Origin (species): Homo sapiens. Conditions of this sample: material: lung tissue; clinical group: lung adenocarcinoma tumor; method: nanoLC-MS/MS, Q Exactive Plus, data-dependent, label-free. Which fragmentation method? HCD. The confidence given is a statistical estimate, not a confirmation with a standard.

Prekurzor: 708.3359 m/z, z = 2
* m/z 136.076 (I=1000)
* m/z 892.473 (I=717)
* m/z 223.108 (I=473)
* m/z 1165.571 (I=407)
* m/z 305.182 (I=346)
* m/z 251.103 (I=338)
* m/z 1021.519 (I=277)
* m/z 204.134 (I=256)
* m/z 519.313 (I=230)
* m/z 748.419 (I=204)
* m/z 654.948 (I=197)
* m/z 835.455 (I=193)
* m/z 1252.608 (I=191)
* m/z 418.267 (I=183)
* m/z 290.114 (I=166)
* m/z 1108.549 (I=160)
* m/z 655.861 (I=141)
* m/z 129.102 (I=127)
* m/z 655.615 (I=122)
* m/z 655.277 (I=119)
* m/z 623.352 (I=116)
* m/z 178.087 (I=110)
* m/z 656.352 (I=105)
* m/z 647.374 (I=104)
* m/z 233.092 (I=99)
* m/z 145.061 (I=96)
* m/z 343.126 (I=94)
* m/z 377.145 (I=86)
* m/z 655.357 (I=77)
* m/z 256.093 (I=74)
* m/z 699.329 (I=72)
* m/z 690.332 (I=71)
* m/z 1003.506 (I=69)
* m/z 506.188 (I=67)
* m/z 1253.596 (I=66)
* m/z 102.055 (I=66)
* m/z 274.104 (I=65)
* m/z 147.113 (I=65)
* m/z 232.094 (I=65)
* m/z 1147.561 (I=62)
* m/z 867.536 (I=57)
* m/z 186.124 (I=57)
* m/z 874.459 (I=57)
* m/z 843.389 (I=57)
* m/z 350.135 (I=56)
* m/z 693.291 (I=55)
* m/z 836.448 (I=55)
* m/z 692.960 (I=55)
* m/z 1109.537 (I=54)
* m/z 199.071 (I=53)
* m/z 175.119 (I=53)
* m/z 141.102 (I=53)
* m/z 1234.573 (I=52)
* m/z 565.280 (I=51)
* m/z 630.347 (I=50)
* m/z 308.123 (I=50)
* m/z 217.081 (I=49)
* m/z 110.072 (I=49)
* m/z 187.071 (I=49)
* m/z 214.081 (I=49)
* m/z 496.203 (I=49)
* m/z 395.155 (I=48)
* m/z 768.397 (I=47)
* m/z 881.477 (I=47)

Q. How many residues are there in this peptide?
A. It has 14 residues.

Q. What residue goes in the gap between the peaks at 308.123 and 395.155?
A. A difference of 87.032 is observed; it matches serine (S), residue mass 87.032.

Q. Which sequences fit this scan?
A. YSGSEGSTQTLTKG - 0.99

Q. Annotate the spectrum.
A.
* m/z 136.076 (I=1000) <imm. Y>
* m/z 892.473 (I=717) <y9>
* m/z 223.108 (I=473) <a2>
* m/z 1165.571 (I=407) <y12>
* m/z 305.182 (I=346) <y3>
* m/z 251.103 (I=338) <b2>
* m/z 1021.519 (I=277) <y10>
* m/z 204.134 (I=256) <y2>
* m/z 519.313 (I=230) <y5>
* m/z 748.419 (I=204) <y7>
* m/z 654.948 (I=197) <unknown>
* m/z 835.455 (I=193) <y8>
* m/z 1252.608 (I=191) <y13>
* m/z 418.267 (I=183) <y4>
* m/z 290.114 (I=166) <b3-H2O>
* m/z 1108.549 (I=160) <y11>
* m/z 655.861 (I=141) <unknown>
* m/z 129.102 (I=127) <unknown>
* m/z 655.615 (I=122) <unknown>
* m/z 655.277 (I=119) <unknown>
* m/z 623.352 (I=116) <unknown>
* m/z 178.087 (I=110) <unknown>
* m/z 656.352 (I=105) <unknown>
* m/z 647.374 (I=104) <y6>
* m/z 233.092 (I=99) <b2-H2O>
* m/z 145.061 (I=96) <SG internal>
* m/z 343.126 (I=94) <unknown>
* m/z 377.145 (I=86) <b4-H2O>
* m/z 655.357 (I=77) <unknown>
* m/z 256.093 (I=74) <GSE-H2O internal>
* m/z 699.329 (I=72) <prec-H2O 2+>
* m/z 690.332 (I=71) <unknown>
* m/z 1003.506 (I=69) <y10-H2O>
* m/z 506.188 (I=67) <b5-H2O>
* m/z 1253.596 (I=66) <unknown>
* m/z 102.055 (I=66) <imm. E>
* m/z 274.104 (I=65) <GSE internal>
* m/z 147.113 (I=65) <unknown>
* m/z 232.094 (I=65) <SGS internal>
* m/z 1147.561 (I=62) <y12-H2O>
* m/z 867.536 (I=57) <unknown>
* m/z 186.124 (I=57) <y2-H2O>
* m/z 874.459 (I=57) <y9-H2O>
* m/z 843.389 (I=57) <unknown>
* m/z 350.135 (I=56) <unknown>
* m/z 693.291 (I=55) <unknown>
* m/z 836.448 (I=55) <unknown>
* m/z 692.960 (I=55) <unknown>
* m/z 1109.537 (I=54) <unknown>
* m/z 199.071 (I=53) <SE-H2O internal>
* m/z 175.119 (I=53) <unknown>
* m/z 141.102 (I=53) <unknown>
* m/z 1234.573 (I=52) <unknown>
* m/z 565.280 (I=51) <unknown>
* m/z 630.347 (I=50) <y6-NH3>
* m/z 308.123 (I=50) <b3>
* m/z 217.081 (I=49) <SE internal>
* m/z 110.072 (I=49) <unknown>
* m/z 187.071 (I=49) <EG internal>
* m/z 214.081 (I=49) <SGS-H2O internal>
* m/z 496.203 (I=49) <unknown>
* m/z 395.155 (I=48) <b4>
* m/z 768.397 (I=47) <unknown>
* m/z 881.477 (I=47) <unknown>

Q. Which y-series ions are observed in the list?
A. y2, y3, y4, y5, y6, y7, y8, y9, y10, y11, y12 and y13.